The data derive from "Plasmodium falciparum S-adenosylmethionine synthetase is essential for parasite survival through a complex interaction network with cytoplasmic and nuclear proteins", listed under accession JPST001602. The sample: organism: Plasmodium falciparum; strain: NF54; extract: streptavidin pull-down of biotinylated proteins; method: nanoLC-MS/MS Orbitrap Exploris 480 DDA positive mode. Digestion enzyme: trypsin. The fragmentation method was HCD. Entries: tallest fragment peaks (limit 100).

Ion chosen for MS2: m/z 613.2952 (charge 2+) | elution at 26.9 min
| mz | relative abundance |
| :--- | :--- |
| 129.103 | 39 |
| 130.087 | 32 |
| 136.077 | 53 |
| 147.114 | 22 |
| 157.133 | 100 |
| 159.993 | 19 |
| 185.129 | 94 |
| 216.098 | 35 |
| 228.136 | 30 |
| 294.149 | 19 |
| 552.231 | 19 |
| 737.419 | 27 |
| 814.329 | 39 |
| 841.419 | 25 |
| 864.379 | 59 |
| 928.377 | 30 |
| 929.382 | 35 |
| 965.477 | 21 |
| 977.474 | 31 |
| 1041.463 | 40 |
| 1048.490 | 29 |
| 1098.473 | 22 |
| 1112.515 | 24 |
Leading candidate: IALNFDEEM[Oxidation]K
Confidence: firm
PTMs: oxidation on M9 | Molecular formula: C53H84N12O19S | Theoretical neutral mass: 1224.5696 Da | Mass error: +5.1 ppm | Intensity explained: 69% | Backbone bonds with an ion: 7 of 9 | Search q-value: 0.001 | Measured neutral mass: 1224.576 Da | Specificity: one end was not made by the enzyme
Ion assignments: 157.13 [a2]; 185.13 [b2]; 864.38 [y7-CH4SO]; 1041.46 [y8]; 814.33 [y6]; 129.10 [y1-H2O]; 929.38 [y7 13C]; 130.09 [y1-NH3]; 928.38 [y7]; 228.14 [int LN]; 1112.52 [y9]; 147.11 [y1]; 552.23 [y4]; 294.15 [y2]